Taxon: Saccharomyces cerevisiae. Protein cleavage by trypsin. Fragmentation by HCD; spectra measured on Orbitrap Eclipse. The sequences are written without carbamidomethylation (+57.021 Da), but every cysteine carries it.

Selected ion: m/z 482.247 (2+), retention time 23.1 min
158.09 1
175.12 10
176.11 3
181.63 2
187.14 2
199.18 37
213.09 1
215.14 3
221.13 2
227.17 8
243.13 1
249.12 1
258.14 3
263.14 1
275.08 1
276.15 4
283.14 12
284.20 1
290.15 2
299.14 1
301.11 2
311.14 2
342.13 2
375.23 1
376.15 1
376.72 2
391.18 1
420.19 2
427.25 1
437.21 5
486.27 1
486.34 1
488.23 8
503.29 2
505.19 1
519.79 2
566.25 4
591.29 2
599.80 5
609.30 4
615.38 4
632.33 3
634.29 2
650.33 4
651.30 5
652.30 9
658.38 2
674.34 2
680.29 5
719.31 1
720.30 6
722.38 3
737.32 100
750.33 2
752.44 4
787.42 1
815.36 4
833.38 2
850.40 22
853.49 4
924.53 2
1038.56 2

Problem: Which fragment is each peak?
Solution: 175.12 -> y1; 290.15 -> y2; 437.21 -> y3; 566.25 -> y4; 680.29 -> y5; 737.32 -> y6; 850.40 -> y7; 227.17 -> b2; 284.20 -> b3; 674.34 -> b6; 158.09 -> y1-NH3; 420.19 -> y3-NH3; 719.31 -> y6-H2O; 720.30 -> y6-NH3; 833.38 -> y7-NH3; 199.18 -> a2; 301.11 -> GNE internal

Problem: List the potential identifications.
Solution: IIGNEFDR
Confidence in the match: 99%
Also possible: none close

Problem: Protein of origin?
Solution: Probable ATP-dependent permease (ADP1, P25371), residues 521 to 528.

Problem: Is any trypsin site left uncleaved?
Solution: The peptide contains none.

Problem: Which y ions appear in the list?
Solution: y1, y2, y3, y4, y5, y6 and y7.